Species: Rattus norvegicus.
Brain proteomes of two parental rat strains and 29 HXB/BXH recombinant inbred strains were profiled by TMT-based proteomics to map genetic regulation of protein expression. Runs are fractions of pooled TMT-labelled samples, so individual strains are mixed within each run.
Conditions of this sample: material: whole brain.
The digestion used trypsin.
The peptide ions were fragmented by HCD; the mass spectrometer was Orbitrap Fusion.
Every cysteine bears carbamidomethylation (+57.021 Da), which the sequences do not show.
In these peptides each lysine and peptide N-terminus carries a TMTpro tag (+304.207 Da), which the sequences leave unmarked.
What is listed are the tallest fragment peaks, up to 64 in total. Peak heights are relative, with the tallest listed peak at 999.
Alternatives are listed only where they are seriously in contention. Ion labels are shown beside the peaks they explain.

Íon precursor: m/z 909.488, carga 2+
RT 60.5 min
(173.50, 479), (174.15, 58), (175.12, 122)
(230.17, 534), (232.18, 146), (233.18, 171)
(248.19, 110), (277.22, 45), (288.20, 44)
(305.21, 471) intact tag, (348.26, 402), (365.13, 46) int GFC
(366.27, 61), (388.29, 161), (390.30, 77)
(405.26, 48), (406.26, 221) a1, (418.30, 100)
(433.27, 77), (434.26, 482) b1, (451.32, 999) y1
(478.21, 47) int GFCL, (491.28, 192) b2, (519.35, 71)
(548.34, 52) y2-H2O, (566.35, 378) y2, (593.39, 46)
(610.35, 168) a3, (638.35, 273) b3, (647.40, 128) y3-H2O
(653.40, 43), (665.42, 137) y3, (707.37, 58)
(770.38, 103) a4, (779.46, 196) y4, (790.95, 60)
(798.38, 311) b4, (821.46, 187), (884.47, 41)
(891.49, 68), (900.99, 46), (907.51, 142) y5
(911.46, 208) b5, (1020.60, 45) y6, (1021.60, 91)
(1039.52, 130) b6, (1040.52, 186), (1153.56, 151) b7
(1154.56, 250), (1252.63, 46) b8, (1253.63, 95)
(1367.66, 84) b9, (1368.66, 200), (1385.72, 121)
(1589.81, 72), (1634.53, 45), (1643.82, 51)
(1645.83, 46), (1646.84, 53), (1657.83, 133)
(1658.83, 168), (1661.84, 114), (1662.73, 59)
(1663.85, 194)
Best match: EGFCLQNVDK
Match probability: 99%
Bond coverage: 9 of 9
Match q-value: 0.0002
Source protein: Ribosomal protein S6 kinase (Rps6ka5, D3ZY17)
Protein positions: 756-765
Protein's organism: Rattus norvegicus